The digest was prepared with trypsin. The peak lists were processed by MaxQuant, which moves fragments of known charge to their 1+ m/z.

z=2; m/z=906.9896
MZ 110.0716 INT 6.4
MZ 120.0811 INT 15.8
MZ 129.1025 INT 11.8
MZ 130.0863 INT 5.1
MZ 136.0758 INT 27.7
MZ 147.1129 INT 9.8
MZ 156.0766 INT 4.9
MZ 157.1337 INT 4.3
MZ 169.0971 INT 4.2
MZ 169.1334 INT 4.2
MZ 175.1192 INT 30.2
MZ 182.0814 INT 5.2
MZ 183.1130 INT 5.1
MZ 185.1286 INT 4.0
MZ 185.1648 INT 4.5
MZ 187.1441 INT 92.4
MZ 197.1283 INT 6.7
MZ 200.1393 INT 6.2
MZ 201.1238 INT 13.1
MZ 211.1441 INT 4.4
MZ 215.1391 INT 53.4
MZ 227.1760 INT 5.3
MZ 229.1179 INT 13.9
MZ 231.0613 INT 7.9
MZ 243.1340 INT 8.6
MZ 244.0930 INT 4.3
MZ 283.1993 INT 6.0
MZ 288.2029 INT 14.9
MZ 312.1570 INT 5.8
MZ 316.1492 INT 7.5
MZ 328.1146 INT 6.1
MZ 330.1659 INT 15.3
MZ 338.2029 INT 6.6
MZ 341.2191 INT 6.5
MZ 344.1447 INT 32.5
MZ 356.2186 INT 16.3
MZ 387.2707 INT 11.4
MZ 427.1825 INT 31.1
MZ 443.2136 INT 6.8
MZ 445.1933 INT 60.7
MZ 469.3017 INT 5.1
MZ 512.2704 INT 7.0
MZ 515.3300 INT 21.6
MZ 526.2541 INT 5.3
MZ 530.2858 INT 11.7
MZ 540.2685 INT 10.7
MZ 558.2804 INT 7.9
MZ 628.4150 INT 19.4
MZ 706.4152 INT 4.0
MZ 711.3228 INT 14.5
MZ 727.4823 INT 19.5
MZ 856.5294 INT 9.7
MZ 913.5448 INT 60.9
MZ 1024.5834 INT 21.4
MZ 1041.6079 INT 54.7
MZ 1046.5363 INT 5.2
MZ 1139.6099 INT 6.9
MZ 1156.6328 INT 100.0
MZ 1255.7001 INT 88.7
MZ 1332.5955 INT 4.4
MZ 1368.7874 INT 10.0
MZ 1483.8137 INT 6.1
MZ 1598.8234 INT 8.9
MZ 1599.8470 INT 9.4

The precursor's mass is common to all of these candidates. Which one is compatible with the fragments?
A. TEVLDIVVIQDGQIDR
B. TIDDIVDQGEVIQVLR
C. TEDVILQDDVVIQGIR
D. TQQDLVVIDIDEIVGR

Final answer: B, TIDDIVDQGEVIQVLR. b and y ion matches: 5 for A, 17 for B, 6 for C and 1 for D.

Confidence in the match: 99%
Identified fragments: y1 175.1192, a2 187.1441, b2-H2O 197.1283, internal-ID-CO 201.1238, b2 215.1391, internal-ID 229.1179, internal-DD 231.0613, internal-DQ 244.0930, y2 288.2029, b3-H2O 312.1570, b3 330.1659, internal-VIQ 341.2191, internal-IDD 344.1447, y3 387.2707, b4-H2O 427.1825, internal-DDIV 443.2136, b4 445.1933, y4 515.3300, a5 530.2858, b5-H2O 540.2685, b5 558.2804, y5 628.4150, y6 727.4823, y7 856.5294, y8 913.5448, y9-NH3 1024.5834, y9 1041.6079, y10-NH3 1139.6099, y10 1156.6328, y11 1255.7001, y12 1368.7874, y13 1483.8137